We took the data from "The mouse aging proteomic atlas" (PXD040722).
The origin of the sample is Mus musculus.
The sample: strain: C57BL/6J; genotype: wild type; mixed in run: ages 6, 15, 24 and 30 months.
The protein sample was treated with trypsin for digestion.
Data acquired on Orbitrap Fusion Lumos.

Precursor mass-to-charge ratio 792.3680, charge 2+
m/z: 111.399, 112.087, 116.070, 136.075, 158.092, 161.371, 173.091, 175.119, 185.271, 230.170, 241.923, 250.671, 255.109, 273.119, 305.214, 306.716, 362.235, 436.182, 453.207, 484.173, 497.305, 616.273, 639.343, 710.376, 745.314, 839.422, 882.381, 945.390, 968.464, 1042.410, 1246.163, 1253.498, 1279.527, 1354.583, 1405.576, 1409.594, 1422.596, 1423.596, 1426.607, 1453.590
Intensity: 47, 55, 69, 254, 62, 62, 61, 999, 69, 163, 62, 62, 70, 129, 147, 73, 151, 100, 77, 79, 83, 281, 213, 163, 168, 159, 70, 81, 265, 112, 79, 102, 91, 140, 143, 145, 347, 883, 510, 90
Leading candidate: (+304.21)-GYNAQ(+0.98)EYYDR
Confidence in the match: firm
Chemical formula: C64[13C]7H99N15[15N]2O24; Calculated monoisotopic mass: 1582.7224 Da; Precursor error: -0.6 ppm; Bond coverage: 7 of 9
Ion assignments:
immonium R-NH3	112.087
immonium Y	136.075
y1-NH3	158.092
y1	175.119
y2-NH3	273.119
intact tag	305.214
b1	362.235
y3-NH3	436.182
y3	453.207
a2	497.305
y4	616.273
b3	639.343
b4	710.376
y5	745.314
b5	839.422
y7	945.390
b6	968.464
y8-NH3	1042.410
b9	1409.594